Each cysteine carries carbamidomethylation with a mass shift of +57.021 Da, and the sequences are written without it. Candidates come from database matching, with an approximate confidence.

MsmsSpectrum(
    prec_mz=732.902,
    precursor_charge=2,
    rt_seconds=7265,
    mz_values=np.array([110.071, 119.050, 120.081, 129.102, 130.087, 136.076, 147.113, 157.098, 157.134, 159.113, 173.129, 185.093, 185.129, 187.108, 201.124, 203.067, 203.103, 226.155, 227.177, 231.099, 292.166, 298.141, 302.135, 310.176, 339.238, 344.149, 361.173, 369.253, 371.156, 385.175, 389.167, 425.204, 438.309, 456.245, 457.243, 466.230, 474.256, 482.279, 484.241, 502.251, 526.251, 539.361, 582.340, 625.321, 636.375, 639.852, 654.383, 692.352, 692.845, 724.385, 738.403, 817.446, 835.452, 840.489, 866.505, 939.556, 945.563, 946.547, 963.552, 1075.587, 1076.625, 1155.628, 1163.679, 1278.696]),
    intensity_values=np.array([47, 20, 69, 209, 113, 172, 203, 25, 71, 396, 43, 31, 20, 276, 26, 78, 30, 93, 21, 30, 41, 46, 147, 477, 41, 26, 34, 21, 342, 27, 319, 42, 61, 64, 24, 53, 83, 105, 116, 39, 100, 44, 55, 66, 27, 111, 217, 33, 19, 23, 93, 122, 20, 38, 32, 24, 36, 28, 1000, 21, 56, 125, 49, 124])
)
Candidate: SVDSIPKLVTDYK (99%)
Elemental formula: C66H109N15O22
From protein: All-trans-retinol dehydrogenase [NAD(+)] ADH4 (ADH4, P08319)
Interpreted peaks: y(1) (147.113), y(2) (310.176), y(3) (425.204), y(4) (526.251), y(5) (625.321), y(6) (738.403), y(7) (866.505), y(8) (963.552), y(8)^2 (482.279), y(10) (1163.679), y(10)^2 (582.340), y(11) (1278.696), y(11)^2 (639.852), b(2) (187.108), b(3) (302.135), b(4) (389.167), b(5) (502.251), b(8) (840.489), b(9) (939.556), b(11) (1155.628), y(1)-18 (129.102), y(1)-17 (130.087), y(2)-18 (292.166), b(4)-18 (371.156), b(5)-18 (484.241), a(2) (159.113), a(4) (361.173), a(5) (474.256), prec-17^2 (724.385), internal-SI-28 (173.129), internal-SI (201.124), internal-DS (203.067), internal-PK (226.155), internal-IPK (339.238), internal-PKLV (438.309), internal-PKLVTD (654.383), Y immonium (136.076)

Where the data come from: Sample: Homo sapiens. Recorded for this sample: method: Q Exactive, LC-MS/MS. Proteins were proteolysed with trypsin. The fragments were produced by HCD.